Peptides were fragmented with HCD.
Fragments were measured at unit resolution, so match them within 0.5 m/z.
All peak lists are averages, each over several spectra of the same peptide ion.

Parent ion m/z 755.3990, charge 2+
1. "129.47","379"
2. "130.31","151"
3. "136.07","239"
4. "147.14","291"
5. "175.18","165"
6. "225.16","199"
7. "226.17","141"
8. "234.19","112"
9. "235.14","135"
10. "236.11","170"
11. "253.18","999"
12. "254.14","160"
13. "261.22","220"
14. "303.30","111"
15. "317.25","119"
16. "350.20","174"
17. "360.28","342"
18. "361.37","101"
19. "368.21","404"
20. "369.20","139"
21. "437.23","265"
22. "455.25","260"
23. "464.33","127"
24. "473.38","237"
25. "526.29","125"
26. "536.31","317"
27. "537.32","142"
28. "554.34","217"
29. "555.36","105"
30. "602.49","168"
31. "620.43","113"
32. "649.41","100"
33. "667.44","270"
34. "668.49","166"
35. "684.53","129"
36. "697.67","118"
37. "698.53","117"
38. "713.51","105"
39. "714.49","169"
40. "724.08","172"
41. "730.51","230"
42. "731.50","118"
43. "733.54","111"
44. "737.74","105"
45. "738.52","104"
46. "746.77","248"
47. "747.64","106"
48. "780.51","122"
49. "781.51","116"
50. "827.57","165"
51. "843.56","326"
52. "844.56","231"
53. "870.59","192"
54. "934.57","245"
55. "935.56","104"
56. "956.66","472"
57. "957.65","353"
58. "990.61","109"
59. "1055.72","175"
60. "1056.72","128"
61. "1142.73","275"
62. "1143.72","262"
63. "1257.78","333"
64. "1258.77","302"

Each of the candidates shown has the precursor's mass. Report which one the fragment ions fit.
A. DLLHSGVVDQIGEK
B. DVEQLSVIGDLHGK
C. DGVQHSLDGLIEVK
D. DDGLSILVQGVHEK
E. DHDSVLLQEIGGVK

Best fit: E
Matched b and y ions by option: 3 for A, 3 for B, 7 for C, 5 for D and 18 for E.

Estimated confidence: 0.99
Fragment matches: 147.14 y1+, 225.16 a2+, 235.14 b2-H2O+, 253.18 b2+, 303.30 y3+, 350.20 b3-H2O+, 360.28 y4+, 361.37 y4+ isotope, 368.21 b3+, 369.20 b3+ isotope, 437.23 b4-H2O+, 455.25 b4+, 473.38 y5+, 526.29 a5+, 536.31 b5-H2O+, 537.32 b5-H2O+ isotope, 554.34 b5+, 555.36 b5+ isotope, 602.49 y6+, 649.41 b6-H2O+, 667.44 b6+, 730.51 y7+, 731.50 y7+ isotope, 746.77 p-H2O++, 780.51 b7+, 843.56 y8+, 956.66 y9+, 957.65 y9+ isotope, 1055.72 y10+, 1056.72 y10+ isotope, 1142.73 y11+, 1257.78 y12+, 1258.77 y12+ isotope